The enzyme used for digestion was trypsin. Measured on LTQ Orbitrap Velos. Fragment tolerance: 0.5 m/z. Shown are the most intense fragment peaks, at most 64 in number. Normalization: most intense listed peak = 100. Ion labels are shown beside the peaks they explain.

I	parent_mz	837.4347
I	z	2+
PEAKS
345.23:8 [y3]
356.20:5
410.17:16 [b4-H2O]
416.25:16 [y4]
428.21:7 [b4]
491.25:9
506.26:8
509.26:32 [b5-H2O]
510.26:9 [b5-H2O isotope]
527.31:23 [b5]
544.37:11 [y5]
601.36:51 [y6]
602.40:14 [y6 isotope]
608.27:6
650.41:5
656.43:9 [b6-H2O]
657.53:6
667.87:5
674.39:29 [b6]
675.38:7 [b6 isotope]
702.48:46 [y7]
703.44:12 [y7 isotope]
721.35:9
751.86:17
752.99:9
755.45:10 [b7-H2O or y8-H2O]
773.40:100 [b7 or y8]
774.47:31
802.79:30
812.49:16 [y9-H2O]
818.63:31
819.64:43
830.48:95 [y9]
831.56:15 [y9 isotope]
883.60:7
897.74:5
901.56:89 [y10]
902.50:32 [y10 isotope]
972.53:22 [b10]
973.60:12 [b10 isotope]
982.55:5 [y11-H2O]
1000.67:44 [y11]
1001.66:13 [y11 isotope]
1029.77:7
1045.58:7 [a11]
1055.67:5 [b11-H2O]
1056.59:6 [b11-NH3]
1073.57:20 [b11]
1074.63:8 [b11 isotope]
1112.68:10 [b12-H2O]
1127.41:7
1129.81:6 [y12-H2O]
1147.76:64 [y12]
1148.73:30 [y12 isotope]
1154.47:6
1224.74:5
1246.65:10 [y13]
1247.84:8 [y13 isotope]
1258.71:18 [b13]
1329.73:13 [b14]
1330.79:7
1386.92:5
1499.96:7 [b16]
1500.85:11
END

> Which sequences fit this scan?
[Carbamidomethyl]-DPGTVFVAGATGQAGIR (85%); alternatively D[Carbamidomethyl]PGTVFVAGATGQAGIR (5%)

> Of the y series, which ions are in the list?
y3, y4, y5, y6, y7, y9, y10, y11, y12 and y13.